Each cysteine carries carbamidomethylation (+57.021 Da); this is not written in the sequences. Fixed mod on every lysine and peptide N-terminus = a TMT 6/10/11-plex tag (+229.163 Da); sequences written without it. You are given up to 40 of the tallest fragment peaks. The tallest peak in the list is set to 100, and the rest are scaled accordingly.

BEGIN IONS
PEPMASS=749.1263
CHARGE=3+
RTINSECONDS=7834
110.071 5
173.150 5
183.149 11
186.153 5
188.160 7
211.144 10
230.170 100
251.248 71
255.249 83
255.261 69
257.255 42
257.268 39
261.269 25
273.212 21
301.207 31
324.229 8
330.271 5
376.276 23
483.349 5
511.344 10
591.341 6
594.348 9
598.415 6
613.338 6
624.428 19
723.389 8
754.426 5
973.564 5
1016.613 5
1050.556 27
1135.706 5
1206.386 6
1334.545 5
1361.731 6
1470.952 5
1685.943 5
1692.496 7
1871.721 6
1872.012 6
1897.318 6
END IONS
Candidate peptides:
1) APILITKPMVESMK | almost certain
Modified residues: only the fixed ones
Formula: C94[13C]12H184N19[15N]3O25S2
Precursor mass error: +0.6 ppm
Matched intensity: 37%
Backbone bonds with an ion: 7 of 13
Measured neutral mass: 2244.357 Da
Order taken from the database: P2-I3, I5-K7, P8-V10, S12-M13
Fragment ions: 230.170 [whole tag], 273.212 [a1+], 301.207 [b1+], 324.229 [PIL internal], 376.276 [y1+], 483.349 [a3+], 511.344 [b3+], 594.348 [y3+], 598.415 [b7++], 624.428 [b4+], 723.389 [y4+], 1050.556 [y7+]

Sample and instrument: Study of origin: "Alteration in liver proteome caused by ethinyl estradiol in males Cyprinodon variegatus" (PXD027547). Taxonomy: Cyprinodon variegatus. Conditions of this sample: run type: fraction series; material: liver; sex: male; TMT mix: 5 ethinyl estradiol 100 ng/L pools and 5 solvent control (DMSO) pools; time: 7 days exposure. Peptides were generated by digestion with trypsin. Instrument = LTQ Orbitrap Elite.